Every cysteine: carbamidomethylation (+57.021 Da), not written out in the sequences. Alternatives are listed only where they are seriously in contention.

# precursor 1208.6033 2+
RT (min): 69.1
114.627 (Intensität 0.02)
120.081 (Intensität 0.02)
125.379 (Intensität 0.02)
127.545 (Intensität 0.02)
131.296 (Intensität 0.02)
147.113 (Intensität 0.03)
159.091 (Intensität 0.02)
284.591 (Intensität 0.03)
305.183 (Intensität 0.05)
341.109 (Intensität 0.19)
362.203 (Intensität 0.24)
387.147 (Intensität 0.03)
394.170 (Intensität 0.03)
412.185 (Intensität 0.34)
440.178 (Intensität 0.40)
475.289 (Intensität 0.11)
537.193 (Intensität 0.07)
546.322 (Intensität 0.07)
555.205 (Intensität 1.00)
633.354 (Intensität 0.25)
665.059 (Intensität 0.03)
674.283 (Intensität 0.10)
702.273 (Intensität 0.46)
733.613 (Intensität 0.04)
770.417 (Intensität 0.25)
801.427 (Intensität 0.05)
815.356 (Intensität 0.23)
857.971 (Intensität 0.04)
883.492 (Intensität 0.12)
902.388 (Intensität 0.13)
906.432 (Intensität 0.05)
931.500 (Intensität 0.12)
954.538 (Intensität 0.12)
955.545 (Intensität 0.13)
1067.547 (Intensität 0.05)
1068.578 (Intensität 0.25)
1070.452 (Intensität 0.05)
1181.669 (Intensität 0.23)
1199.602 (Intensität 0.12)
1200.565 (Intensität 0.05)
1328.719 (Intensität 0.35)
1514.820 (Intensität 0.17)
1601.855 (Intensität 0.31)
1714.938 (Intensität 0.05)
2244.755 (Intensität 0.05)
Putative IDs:
- (-17.03)-QGDGVDFLSWFLNALHSALGGTK	confident, 99%
Modified residues: cyclisation to pyroglutamate on the N-terminus | Molecular formula: C111H162N28O33 | Organism: Homo sapiens
Assignments:
* 555.21 = b6
* 702.27 = b7
* 440.18 = b5
* 1328.72 = y13
* 412.19 = a5
* 1601.86 = y15
* 1068.58 = y11
* 633.35 = y7
* 770.42 = y8
* 362.20 = y4
* 1181.67 = y12
* 815.36 = b8
* 341.11 = b4
* 1514.82 = y14
* 902.39 = b9
* 955.55 = y10 iso1
* 954.54 = y10
* 931.50 = y17^2
* 1199.60 = parent-18^2
* 883.49 = y9
* 475.29 = y5
* 674.28 = a7
* 546.32 = y6
* 537.19 = b6-18
* 1070.45 = b10-18
* 801.43 = y15^2
* 1714.94 = y16
* 305.18 = y3
* 857.97 = y16^2
* 147.11 = y1
* 120.08 = F immonium
* 159.09 = W immonium

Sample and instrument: The sample under study is from Homo sapiens. Digestion was done with trypsin. Fragment ions were generated by HCD.